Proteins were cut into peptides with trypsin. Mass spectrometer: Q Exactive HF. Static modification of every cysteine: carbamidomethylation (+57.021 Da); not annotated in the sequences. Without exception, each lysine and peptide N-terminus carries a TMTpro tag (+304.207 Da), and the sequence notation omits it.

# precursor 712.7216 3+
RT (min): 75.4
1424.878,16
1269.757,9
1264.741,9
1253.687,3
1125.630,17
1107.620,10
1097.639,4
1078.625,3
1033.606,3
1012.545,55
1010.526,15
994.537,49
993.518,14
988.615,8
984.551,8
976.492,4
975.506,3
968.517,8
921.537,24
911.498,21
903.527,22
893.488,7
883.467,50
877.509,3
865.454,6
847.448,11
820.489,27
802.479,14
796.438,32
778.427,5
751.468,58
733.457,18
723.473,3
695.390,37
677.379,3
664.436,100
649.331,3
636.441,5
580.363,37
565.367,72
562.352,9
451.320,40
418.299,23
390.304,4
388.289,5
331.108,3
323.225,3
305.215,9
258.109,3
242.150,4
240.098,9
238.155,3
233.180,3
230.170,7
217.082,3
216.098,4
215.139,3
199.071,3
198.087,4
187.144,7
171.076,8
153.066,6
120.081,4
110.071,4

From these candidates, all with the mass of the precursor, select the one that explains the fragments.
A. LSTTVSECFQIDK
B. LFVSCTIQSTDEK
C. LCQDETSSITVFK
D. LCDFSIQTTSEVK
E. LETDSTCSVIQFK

B: LFVSCTIQSTDEK. Count of matched b and y ions: 2 for A, 13 for B, 2 for C, 2 for D and 2 for E.

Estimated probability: 99%
Peak identities: 664.436 -> b3 | 565.367 -> b2 | 751.468 -> b4 | 1012.545 -> b6 | 883.467 -> y5 | 994.537 -> b6-H2O | 451.320 -> y1 | 580.363 -> y2 | 695.390 -> y3 | 796.438 -> y4 | 418.299 -> b1 | 911.498 -> b5 | 733.457 -> b4-H2O | 1125.630 -> b7 | 993.518 -> y6-H2O | 1107.620 -> b7-H2O | 562.352 -> y2-H2O | 305.215 -> intact tag | 984.551 -> a6 | 187.144 -> internal TI-CO | 893.488 -> b5-H2O | 865.454 -> y5-H2O | 778.427 -> y4-H2O | 636.441 -> a3 | 242.150 -> internal IQ | 120.081 -> Imm-F | 1097.639 -> a7 | 216.098 -> internal QS | 390.304 -> a1 | 198.087 -> internal QS-H2O | 723.473 -> a4 | 217.082 -> internal TD | 1253.687 -> b8 | 215.139 -> internal TI | 199.071 -> internal TD-H2O | 677.379 -> y3-H2O